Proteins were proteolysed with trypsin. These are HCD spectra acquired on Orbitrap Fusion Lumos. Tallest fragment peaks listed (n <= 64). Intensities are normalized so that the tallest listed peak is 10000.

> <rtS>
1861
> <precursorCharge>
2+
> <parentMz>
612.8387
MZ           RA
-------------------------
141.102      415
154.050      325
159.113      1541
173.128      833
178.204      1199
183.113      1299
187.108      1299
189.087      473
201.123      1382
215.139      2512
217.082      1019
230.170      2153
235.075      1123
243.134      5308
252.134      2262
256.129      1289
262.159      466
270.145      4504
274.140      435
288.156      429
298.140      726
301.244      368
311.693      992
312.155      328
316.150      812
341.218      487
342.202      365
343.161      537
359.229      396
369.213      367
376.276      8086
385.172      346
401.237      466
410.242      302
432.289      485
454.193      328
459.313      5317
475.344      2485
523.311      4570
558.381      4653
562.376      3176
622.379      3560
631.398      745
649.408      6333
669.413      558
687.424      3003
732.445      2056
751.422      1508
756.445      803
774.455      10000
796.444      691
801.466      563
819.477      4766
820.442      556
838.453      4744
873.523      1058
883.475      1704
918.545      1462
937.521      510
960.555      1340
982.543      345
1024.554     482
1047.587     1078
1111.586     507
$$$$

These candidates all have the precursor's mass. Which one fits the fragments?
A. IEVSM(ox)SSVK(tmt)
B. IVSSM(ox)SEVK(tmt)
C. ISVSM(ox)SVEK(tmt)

It is A, IEVSM(ox)SSVK(tmt). In terms of matched b and y ions, the counts are 10 for A, 4 for B and 5 for C.

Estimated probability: 99%
Fragment matches:
* 215.139 = a2
* 230.170 = intact tag
* 243.134 = b2
* 256.129 = internal SSV-H2O
* 274.140 = internal SSV
* 298.140 = internal EVS-H2O
* 316.150 = internal EVS
* 342.202 = b3
* 376.276 = y1
* 475.344 = y2
* 562.376 = y3
* 631.398 = y4-H2O
* 649.408 = y4
* 732.445 = y5-CH4SO
* 796.444 = y5
* 819.477 = y6-CH4SO
* 883.475 = y6
* 918.545 = y7-CH4SO
* 982.543 = y7
* 1047.587 = y8-CH4SO
* 1111.586 = y8